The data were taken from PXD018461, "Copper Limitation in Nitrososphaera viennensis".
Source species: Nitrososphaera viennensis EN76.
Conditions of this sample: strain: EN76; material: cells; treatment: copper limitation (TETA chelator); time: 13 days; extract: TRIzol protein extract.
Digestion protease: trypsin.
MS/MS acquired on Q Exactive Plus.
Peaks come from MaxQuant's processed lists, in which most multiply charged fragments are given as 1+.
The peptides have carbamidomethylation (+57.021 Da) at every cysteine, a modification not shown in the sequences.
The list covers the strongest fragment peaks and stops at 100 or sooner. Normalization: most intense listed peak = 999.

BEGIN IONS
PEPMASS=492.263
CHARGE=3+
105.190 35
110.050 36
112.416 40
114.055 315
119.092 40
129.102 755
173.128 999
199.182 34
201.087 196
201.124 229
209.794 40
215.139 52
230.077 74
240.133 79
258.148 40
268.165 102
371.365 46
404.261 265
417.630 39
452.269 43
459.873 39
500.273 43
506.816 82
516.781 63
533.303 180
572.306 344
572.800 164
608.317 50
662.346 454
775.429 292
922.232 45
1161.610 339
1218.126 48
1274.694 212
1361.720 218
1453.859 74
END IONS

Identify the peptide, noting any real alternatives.
[Acetyl]-ASLEEKIEETRK
Certainty: confident, 99%

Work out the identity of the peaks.
| m/z | ion |
|---|---|
| 173.128 | internal SL-28 |
| 129.102 | y1-18 |
| 662.346 | y5 |
| 572.306 | y9-18(2+) |
| 1161.610 | y9 |
| 114.055 | b1 |
| 775.429 | y6 |
| 404.261 | y3 |
| 201.124 | internal SL |
| 1361.720 | y11 |
| 1274.694 | y10 |
| 201.087 | b2 |
| 533.303 | y4 |
| 572.800 | y9-17(2+) |
| 516.781 | y8(2+) |
| 500.273 | internal LEEK |
| 452.269 | y7(2+) |
| 258.148 | y4-18(2+) |

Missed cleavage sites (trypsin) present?
2, namely after K6 and R11.

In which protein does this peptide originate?
NADH-quinone oxidoreductase subunit D (nuoD, A0A060HPD0), residues 2 to 13.